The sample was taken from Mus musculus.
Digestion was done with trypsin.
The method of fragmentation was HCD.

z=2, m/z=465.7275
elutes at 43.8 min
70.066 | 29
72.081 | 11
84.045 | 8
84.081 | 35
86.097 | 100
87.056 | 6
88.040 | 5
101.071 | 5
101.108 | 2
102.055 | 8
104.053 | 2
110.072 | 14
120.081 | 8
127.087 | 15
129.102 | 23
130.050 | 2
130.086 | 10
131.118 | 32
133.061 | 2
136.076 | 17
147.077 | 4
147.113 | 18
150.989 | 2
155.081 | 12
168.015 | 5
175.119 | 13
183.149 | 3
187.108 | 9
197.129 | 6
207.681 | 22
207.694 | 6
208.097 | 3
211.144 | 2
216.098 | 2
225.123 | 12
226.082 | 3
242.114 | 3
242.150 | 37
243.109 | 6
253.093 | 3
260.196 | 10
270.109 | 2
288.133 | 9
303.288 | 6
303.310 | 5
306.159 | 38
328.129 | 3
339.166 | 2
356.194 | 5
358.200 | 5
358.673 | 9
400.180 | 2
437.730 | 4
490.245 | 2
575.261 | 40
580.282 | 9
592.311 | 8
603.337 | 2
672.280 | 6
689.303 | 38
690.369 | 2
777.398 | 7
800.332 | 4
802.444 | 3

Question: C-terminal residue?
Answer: Arginine [R].

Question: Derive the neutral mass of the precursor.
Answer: (m/z − 1.00728) × 2 = 929.440 Da.

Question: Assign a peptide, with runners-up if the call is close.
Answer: LQNPGDMR, probability 0.90

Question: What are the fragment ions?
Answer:
70.066,Imm-P
84.045,Imm-Q-17
86.097,Imm-L/I
87.056,Imm-N
88.040,Imm-D
101.071,Imm-Q
104.053,Imm-M
175.119,y(1)
225.123,b(2)-17
242.150,b(2)
243.109,internal QN
270.109,internal PGD
288.133,y(5)^2
306.159,y(2)
339.166,b(3)-17
356.194,b(3)
400.180,y(7)-18^2
575.261,y(5)
672.280,y(6)-17
689.303,y(6)
800.332,y(7)-17
Probable co-eluting peptide: GPSSVEDIK/2 at m/z 466.24, with y(1) 147.113, b(2) 155.081, b(3) 242.114, y(2) 260.196, y(5) 603.337, y(6) 690.369, y(7) 777.398